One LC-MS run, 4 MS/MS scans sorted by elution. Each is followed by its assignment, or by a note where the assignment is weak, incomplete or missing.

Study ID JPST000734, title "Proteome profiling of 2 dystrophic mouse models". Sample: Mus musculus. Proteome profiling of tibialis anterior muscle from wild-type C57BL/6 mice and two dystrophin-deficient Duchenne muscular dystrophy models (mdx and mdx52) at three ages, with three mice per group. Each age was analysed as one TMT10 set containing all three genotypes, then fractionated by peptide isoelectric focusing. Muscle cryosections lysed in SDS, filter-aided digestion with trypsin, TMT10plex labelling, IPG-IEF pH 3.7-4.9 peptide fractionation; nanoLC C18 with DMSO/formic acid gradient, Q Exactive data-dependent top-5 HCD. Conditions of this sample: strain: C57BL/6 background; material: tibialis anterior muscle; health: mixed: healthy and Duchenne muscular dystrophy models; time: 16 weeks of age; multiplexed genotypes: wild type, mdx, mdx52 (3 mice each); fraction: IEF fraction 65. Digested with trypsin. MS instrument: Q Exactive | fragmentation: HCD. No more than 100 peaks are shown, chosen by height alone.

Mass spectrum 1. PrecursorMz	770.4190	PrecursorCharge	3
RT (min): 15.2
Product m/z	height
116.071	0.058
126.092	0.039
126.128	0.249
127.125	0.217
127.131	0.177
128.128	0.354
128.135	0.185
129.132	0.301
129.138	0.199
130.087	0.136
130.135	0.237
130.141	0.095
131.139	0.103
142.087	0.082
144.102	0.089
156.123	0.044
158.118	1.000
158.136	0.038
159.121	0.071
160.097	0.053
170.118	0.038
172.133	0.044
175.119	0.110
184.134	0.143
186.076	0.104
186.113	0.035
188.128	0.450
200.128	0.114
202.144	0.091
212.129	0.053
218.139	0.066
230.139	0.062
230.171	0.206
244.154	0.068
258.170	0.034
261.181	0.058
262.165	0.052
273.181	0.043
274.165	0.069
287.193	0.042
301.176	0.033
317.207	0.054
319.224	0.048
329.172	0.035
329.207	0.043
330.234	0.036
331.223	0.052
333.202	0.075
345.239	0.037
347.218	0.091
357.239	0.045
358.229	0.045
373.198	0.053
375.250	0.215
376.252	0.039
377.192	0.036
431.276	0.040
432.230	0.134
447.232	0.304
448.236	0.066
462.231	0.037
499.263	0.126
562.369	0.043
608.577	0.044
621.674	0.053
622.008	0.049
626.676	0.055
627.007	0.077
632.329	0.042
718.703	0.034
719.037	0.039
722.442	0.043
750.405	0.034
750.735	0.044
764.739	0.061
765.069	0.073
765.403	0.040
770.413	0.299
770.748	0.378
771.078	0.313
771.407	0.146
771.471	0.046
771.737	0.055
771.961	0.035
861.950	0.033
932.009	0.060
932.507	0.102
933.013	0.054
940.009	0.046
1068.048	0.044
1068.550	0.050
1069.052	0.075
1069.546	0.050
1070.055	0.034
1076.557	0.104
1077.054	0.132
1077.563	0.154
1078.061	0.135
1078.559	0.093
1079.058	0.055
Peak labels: precursor+++ isotope 770.748; reporter ion 128.128; precursor+++ 2nd isotope 771.078; y4 447.232; reporter ion 129.132; precursor+++ 770.413; reporter ion 126.128; reporter ion 130.135; reporter ion 127.125; whole tag 230.171; reporter ion 129.138; reporter ion 128.135; reporter ion 127.131; precursor+++ 3rd isotope 771.407; b2 432.230; y1 175.119; reporter ion 131.139; b10++ isotope 932.507; reporter ion 130.141; y12+++ isotope 627.007; precursor-NH3+++ isotope 765.069; y4 isotope 448.236; precursor-NH3+++ 764.739; b10++ 932.009; y12+++ 626.676; b10++ 2nd isotope 933.013; y9++ 632.329; precursor-NH3+++ 2nd isotope 765.403
Match: [TMT6plex]-SDK[TMT6plex]QEEQSK[TMT6plex]DANSR 90%
Organism: Mus musculus

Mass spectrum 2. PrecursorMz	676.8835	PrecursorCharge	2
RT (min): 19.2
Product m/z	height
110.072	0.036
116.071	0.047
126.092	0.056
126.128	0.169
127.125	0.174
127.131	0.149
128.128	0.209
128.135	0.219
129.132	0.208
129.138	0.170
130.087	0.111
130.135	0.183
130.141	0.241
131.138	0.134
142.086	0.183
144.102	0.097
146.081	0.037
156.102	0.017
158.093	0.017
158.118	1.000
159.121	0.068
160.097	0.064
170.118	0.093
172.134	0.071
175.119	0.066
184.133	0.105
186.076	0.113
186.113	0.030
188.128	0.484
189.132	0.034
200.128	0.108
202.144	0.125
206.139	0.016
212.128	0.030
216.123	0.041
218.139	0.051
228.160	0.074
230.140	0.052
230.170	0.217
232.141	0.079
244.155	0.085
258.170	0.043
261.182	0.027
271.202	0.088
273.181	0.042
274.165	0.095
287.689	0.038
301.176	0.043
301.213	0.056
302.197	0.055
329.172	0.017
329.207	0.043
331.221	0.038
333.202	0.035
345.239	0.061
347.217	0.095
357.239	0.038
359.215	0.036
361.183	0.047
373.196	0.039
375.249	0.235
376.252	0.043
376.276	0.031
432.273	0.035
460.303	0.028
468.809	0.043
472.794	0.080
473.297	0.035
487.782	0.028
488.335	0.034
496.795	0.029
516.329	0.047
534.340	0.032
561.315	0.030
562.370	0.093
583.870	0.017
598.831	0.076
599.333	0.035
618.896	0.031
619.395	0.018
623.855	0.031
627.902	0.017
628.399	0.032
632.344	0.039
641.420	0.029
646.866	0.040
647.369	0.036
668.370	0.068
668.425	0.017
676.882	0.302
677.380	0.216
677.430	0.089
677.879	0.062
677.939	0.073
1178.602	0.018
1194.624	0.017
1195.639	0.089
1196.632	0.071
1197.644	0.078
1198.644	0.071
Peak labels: precursor++ 676.882; reporter ion 130.141; reporter ion 128.135; whole tag 230.170; precursor++ isotope 677.380; reporter ion 128.128; reporter ion 129.132; reporter ion 130.135; reporter ion 127.125; reporter ion 129.138; reporter ion 126.128; reporter ion 127.131; reporter ion 131.138; y2 232.141; precursor-NH3++ 668.370; y1 175.119; precursor++ 2nd isotope 677.879; y3 361.183; a1 331.221; b1 359.215; b5++ 561.315; b4++ 496.795; y1-NH3 158.093
Match: [TMT6plex]-EFK[TMT6plex]EEGR 75%; another sequence or form 25%

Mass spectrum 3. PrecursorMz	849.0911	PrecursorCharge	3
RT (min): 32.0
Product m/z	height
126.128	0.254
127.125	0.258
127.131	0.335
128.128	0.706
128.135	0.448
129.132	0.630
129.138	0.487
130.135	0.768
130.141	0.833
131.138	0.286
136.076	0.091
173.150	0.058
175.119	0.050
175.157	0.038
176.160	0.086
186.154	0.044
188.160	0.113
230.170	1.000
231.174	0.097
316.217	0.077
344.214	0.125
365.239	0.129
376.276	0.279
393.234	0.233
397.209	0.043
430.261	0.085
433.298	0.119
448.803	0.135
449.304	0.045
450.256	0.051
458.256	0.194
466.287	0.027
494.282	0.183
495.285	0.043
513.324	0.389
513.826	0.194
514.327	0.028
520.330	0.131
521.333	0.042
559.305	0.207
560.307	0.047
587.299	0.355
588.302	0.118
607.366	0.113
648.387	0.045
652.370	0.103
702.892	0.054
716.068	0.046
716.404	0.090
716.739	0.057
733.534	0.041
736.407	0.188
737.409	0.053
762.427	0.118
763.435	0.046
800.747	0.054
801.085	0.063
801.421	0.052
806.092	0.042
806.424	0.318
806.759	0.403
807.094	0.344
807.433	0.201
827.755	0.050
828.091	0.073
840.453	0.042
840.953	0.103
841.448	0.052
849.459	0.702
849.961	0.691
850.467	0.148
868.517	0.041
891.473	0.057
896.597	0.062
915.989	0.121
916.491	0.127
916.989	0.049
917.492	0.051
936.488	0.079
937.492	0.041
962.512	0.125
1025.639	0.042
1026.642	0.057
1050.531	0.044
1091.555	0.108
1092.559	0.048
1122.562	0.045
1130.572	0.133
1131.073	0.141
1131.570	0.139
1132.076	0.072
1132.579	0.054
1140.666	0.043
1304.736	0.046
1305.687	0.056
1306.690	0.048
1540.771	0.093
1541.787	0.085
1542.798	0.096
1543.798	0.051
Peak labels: whole tag 230.170; reporter ion 130.141; reporter ion 130.135; reporter ion 128.128; reporter ion 129.132; reporter ion 129.138; reporter ion 128.135; y4++ 513.324; b3 587.299; reporter ion 127.131; reporter ion 131.138; y1 376.276; reporter ion 127.125; reporter ion 126.128; a3 559.305; y4++ isotope 513.826; b2 458.256; y3++ 448.803; b1 344.214; b3 isotope 588.302; y6++ 652.370; whole tag isotope 231.174; Imm-Y 136.076; a2 430.261; a1 316.217; precursor-CH4SO+++ isotope 828.091; y3 896.597; y7++ 702.892; precursor-CH4SO+++ 827.755; a3 isotope 560.307; y3++ isotope 449.304; y5 1140.666; y4 1025.639; y2 733.534; y4++ 2nd isotope 514.327
Match: [TMT6plex]-NNEPM[Oxidation]M[Oxidation]YTYDEYK[TMT6plex]K[TMT6plex] 99%
Organism: Mus musculus

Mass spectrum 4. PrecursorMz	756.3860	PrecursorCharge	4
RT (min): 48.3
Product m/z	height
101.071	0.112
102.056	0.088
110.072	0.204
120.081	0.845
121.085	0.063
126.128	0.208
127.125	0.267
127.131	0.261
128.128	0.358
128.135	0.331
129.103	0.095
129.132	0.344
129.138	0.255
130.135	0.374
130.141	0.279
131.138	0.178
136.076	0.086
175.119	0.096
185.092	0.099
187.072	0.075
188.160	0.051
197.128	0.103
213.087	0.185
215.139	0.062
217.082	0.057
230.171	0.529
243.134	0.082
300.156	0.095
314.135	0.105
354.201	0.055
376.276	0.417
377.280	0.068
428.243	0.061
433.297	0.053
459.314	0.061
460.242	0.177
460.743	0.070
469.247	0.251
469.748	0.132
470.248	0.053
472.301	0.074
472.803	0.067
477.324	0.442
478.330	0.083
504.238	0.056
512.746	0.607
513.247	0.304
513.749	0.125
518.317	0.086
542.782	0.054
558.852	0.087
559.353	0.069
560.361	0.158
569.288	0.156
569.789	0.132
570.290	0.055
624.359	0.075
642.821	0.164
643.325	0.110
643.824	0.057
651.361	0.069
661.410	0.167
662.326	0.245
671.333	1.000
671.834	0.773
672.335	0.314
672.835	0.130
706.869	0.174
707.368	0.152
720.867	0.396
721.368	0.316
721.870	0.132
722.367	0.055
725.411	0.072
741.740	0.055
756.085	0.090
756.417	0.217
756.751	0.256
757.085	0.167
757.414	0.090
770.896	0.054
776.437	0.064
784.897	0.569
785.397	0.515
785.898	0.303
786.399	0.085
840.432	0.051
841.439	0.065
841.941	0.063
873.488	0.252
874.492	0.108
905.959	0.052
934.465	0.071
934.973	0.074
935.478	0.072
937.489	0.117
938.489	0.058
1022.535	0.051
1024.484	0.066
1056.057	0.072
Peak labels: b9++ 671.333; Imm-F 120.081; b9++ isotope 671.834; b6++ 512.746; b11++ 784.897; whole tag 230.171; b11++ isotope 785.397; y2 477.324; y1 376.276; b10++ 720.867; reporter ion 130.135; reporter ion 128.128; reporter ion 129.132; reporter ion 128.135; b10++ isotope 721.368; b9++ 2nd isotope 672.335; b6++ isotope 513.247; b11++ 2nd isotope 785.898; reporter ion 130.141; reporter ion 127.125; reporter ion 127.131; reporter ion 129.138; y6-CH4SO 873.488; y6++ 469.247; b9-H2O++ 662.326; reporter ion 126.128; Imm-H 110.072; internal PD 213.087; reporter ion 131.138; y6-H2O++ 460.242; y4-CH4SO 661.410; b8++ 642.821; y3-CH4SO 560.361; b7++ 569.288; b7++ isotope 569.789; y6++ isotope 469.748; b10++ 2nd isotope 721.870; b9++ 3rd isotope 672.835; b6++ 2nd isotope 513.749; y6 937.489; Imm-Q 101.071; b8++ isotope 643.325; y6-CH4SO isotope 874.492; internal PDT 314.135; internal PD-CO 185.092; internal LEG 300.156; Imm-E 102.056; b11++ 3rd isotope 786.399; y2 isotope 478.330; internal LE 243.134; y3 624.359; internal EG 187.072; b14++ isotope 934.973; b14++ 2nd isotope 935.478; y4 725.411; b14++ 934.465; y6-H2O++ isotope 460.743; y1 isotope 377.280; b6 1024.484; b12++ 841.439; y5-CH4SO 776.437; b12++ isotope 841.941; Imm-F isotope 121.085; internal LE-CO 215.139; y2-H2O 459.314; y6 isotope 938.489; b8++ 2nd isotope 643.824; internal DT 217.082; b6-NH3++ 504.238; b10++ 3rd isotope 722.367; b7++ 2nd isotope 570.290; y4-H2O++ 354.201; y7++ 542.782; y6++ 2nd isotope 470.248; b13++ 905.959; y5 840.432
Match: [TMT6plex]-RHPC[Carbamidomethyl]EDIFGVQLEGAFPDTM[Oxidation]TK[TMT6plex] 99%
Organism: Mus musculus